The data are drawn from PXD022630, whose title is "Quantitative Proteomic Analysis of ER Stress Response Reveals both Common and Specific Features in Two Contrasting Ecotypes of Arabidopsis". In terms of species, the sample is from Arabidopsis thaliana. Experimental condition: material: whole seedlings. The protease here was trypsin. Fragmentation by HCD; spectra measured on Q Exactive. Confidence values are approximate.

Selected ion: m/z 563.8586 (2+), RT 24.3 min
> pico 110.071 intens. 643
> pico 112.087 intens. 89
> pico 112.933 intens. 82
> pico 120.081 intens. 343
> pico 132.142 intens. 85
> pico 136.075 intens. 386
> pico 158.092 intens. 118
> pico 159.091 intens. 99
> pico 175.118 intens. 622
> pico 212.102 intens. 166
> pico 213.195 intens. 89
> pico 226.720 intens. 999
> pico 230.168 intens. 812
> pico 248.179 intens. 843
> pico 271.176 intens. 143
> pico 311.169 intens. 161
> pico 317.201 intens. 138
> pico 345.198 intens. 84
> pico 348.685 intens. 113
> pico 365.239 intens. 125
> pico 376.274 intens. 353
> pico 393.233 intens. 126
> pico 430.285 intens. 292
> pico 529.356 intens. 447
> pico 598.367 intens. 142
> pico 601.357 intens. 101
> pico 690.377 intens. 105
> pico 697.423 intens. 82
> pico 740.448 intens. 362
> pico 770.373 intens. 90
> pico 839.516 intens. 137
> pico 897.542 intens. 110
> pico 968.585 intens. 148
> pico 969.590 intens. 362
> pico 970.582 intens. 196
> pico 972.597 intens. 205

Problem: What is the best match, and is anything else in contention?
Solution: [+229.1629]-SIVPNVIR
Probability correct: 0.99
Competing matches: n/a

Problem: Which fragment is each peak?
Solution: Imm-R-NH3 112.09, y1-NH3 158.09, y1 175.12, intact tag 230.17, y2-NH3 271.18, internal-VPN 311.17, b1 317.20, b2 430.29, b3 529.36, y5 598.37, b5 740.45, b6 839.52

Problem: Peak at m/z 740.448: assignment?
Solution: The ion observed at m/z 740.448 is b5. It represents the first 5 residues (SIVPN), charge 1+.